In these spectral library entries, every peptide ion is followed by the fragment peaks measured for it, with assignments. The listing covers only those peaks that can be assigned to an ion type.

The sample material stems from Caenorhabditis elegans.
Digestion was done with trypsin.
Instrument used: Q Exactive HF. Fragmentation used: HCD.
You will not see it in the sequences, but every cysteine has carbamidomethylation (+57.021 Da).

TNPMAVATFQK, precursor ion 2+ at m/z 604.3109
84.081,278 imm(K-NH3)
120.081,327 imm(F)
129.103,629 y1-H2O
130.087,139 y1-NH3
147.113,485 y1
199.071,218 b2-NH3
216.098,999 b2
275.172,129 y2
300.138,441 int(PMA)
422.237,141 y3
496.765,553 y9++
523.287,248 y4
594.326,326 y5
693.396,428 y6
764.432,959 y7
895.476,479 y8
992.520,579 y9
Probability correct: 99%